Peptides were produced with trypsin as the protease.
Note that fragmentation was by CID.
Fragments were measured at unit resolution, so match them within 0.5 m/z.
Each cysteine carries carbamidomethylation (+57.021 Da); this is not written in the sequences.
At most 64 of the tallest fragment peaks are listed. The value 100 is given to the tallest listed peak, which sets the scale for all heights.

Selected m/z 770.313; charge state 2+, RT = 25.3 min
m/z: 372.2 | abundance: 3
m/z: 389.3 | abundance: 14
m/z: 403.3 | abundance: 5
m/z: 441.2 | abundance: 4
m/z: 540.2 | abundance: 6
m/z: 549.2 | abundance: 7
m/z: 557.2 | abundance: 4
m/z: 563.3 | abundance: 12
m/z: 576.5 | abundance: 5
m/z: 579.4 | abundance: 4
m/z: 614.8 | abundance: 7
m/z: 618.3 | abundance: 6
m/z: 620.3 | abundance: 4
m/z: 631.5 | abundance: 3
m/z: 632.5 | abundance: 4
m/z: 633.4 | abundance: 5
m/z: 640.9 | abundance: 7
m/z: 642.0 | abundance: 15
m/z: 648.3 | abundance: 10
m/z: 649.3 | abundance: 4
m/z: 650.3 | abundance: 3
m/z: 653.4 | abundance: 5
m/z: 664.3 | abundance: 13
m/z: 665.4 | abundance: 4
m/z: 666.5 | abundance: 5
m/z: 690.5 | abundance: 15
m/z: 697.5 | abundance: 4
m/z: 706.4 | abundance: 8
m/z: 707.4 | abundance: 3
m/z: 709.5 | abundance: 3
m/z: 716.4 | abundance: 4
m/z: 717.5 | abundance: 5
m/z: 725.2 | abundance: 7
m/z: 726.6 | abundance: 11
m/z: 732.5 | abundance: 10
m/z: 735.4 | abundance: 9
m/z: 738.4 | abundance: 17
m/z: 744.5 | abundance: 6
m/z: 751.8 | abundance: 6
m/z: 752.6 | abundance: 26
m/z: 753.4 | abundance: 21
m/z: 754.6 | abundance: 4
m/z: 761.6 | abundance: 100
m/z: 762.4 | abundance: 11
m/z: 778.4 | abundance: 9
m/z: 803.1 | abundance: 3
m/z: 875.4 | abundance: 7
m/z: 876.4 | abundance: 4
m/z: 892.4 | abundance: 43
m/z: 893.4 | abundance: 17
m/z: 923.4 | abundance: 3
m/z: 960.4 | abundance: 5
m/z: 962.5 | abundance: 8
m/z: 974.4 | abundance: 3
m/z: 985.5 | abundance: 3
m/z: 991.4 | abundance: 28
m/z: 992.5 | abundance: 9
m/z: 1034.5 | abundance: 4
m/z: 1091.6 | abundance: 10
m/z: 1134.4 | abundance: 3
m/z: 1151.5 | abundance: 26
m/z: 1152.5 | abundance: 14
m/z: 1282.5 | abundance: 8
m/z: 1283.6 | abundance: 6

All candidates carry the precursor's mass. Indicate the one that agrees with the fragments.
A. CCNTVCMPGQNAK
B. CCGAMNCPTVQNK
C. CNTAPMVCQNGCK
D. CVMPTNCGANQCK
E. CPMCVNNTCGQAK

E = CPMCVNNTCGQAK. Matched b and y ion counts: 2 for A, 5 for B, 2 for C, 5 for D and 16 for E.

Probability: 99%
Ions assigned: 403.3 y4 | 563.3 y5 | 664.3 y6 | 778.4 y7 | 892.4 y8 | 991.4 y9 | 1151.5 y10 | 576.5 y10^2 | 1282.5 y11 | 642.0 y11^2 | 690.5 y12^2 | 389.3 b3 | 549.2 b4 | 648.3 b5 | 876.4 b7 | 875.4 y8-NH3 | 974.4 y9-NH3 | 960.4 b8-NH3 | 620.3 a5 | 761.6 prec-H2O^2 | 649.3 b5+i | 665.4 y6+i | 893.4 y8+i | 992.5 y9+i | 1152.5 y10+i | 1283.6 y11+i